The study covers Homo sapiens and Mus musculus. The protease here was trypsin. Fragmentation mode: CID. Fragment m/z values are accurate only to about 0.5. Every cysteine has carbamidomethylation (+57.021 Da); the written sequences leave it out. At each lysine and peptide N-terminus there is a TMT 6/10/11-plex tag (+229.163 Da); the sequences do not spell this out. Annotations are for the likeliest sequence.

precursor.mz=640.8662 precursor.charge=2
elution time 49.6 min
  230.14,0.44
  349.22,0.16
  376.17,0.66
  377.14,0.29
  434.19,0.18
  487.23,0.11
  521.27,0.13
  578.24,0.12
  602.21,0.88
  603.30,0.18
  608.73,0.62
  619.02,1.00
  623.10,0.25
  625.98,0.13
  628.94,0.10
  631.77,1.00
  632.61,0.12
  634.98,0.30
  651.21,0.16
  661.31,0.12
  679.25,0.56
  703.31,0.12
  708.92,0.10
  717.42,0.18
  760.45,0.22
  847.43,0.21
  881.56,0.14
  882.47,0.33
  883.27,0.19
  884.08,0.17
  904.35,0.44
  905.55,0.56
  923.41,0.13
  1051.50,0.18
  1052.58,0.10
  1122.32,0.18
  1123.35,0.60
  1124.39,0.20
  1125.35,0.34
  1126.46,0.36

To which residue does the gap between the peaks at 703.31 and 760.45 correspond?
Gap of 57.14 observed, consistent with residue mass 57.02 for glycine (G).

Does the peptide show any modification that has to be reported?
No modification to report.

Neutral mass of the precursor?
1279.718 Da, obtained as 2 × (m/z − 1.00728).

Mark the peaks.
376.17	y1 +K
602.21	y3 +PE
703.31	y4 +T
760.45	y5 +G
847.43	y6 +S
904.35	y7 +G
377.14	b1 +F
434.19	b2 +G
521.27	b3 +S
578.24	b4 +G
679.25	b5 +T
487.23	y2-H2O
661.31	b5-H2O
349.22	a1
631.77	precursor-H2O(2+)
603.30	y3 13C

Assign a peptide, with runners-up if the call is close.
1. FGSGTPEK (0.99)

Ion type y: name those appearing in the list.
y1, y3, y4, y5, y6 and y7.

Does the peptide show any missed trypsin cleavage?
Count: 0.

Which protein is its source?
F-actin-uncapping protein LRRC16A (Carmil1, Q6EDY6, Mus musculus), residues 1225 to 1232.